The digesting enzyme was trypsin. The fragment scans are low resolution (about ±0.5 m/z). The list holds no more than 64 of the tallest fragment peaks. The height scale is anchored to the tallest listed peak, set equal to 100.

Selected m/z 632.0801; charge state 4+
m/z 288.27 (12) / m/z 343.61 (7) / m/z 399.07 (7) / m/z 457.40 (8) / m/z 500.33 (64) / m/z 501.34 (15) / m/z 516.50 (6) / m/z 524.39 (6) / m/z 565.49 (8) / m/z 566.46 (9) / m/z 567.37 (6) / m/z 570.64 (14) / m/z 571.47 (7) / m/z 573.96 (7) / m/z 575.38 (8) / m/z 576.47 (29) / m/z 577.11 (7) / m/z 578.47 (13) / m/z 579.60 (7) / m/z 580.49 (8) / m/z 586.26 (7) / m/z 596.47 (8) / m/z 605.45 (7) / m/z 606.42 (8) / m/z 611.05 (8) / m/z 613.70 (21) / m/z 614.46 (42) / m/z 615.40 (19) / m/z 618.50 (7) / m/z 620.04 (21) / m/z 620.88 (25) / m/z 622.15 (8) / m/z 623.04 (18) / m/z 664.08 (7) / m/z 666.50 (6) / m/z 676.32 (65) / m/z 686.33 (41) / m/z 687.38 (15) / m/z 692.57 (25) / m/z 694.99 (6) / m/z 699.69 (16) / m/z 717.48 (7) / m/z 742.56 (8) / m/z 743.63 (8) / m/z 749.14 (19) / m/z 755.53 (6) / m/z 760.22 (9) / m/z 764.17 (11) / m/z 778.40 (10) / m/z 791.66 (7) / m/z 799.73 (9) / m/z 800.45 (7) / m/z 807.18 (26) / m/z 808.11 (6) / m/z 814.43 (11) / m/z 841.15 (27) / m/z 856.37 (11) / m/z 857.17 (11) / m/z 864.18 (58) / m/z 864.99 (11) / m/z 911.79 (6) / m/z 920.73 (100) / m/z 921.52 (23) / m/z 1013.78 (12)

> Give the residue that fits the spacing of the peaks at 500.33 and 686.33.
The spacing of 186.00 matches tryptophan (W), whose residue mass is 186.08.

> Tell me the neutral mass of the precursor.
Applying (m/z − 1.00728) × 4 yields 2524.291 Da.

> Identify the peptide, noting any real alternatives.
IRDENGEVSQELLDKIWPDLR
Certainty: 0.99
Alternatives: none

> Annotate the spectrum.
920.73 is b16++ | 676.32 is b17+++ | 500.33 is y4 | 864.18 is b15++ | 614.46 is y15+++ or b16+++ | 686.33 is y5 | 576.47 is b15+++ | 807.18 is y13++ | 699.69 is y11++ | 501.34 is y4 isotope | 687.38 is y5 isotope | 578.47 is y9++ | 288.27 is y2 | 1013.78 is b17++ | 856.37 is y14++ | 814.43 is b7 | 742.56 is b13++ | 457.40 is b8++

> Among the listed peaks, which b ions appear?
b7, b8, b13, b15, b16 and b17.

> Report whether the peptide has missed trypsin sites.
n = 2; after R2 and K15.

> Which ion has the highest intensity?
Identity of m/z 920.73: b16++ - the first 16 residues (IRDENGEVSQELLDKI), charge 2+.

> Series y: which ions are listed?
y2, y4, y5, y9, y11, y13 and y14.